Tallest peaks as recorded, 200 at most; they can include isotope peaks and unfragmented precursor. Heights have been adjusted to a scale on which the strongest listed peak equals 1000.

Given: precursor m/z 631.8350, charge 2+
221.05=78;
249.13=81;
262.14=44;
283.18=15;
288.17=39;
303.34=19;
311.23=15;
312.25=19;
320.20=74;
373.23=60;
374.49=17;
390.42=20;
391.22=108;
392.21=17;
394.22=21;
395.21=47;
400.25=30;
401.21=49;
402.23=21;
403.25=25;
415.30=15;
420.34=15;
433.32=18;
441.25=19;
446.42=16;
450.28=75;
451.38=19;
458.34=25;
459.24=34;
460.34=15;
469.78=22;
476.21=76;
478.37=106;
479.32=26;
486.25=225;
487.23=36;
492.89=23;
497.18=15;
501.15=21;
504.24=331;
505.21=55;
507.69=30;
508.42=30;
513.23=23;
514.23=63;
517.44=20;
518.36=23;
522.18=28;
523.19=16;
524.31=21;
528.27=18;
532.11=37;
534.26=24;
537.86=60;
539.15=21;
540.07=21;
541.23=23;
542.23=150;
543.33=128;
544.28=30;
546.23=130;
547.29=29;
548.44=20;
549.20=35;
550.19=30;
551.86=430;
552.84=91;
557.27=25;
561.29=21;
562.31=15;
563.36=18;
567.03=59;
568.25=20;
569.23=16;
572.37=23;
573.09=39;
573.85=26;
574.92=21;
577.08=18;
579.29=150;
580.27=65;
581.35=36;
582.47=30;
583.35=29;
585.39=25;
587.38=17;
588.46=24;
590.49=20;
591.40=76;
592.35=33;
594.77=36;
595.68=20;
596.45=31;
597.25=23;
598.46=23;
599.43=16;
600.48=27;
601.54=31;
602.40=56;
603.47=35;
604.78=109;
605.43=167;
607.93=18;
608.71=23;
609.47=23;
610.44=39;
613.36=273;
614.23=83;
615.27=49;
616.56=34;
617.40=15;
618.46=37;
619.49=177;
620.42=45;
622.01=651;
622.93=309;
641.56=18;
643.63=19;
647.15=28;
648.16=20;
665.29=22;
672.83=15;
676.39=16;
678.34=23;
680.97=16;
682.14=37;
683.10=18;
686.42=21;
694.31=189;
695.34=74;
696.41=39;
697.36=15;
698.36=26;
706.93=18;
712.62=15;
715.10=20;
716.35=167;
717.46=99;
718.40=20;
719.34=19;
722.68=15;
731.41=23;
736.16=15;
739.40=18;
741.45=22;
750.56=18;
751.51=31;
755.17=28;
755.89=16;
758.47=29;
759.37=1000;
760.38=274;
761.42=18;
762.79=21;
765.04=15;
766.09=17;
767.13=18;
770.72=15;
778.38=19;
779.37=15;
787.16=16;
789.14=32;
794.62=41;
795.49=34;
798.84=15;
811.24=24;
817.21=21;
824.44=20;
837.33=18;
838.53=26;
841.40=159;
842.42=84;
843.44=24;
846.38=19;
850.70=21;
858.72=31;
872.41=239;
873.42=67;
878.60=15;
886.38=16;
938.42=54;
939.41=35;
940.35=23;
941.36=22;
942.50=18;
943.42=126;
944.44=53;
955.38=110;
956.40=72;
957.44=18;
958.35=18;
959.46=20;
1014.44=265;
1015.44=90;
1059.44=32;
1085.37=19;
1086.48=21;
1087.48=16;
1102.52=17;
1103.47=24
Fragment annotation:
  221.05 a2
  249.13 b2
  320.20 b3
  373.23 b4-H2O
  391.22 b4
  392.21 b4+i
  476.21 a5
  486.25 b5-H2O
  487.23 b5-H2O+i
  504.24 b5
  505.21 b5+i
  557.27 y5-H2O
  759.37 y7
  760.38 y7+i
  872.41 y8
  873.42 y8+i
  943.42 y9
  944.44 y9+i
  1014.44 y10
  1015.44 y10+i
  1059.44 b10
First choice: TFAALPSEELGK
Assignment confidence: firm, 99%
Could also be: none found
Elemental formula: C57H91N13O19
Monoisotopic mass: 1261.6554 Da
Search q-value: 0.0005
Measured neutral mass: 1261.655 Da
Order taken from the database: T1-F2, P6-L10, G11-K12

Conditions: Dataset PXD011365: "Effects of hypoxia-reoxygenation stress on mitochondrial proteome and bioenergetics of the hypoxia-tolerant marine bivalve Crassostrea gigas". The sample under study is from Magallana gigas. Recorded for this sample: material: gill mitochondria; extract: phosphoprotein-enriched mitochondrial proteins. Protein digestion was performed with trypsin. Low-resolution MS/MS; allow 0.5 m/z on fragment masses.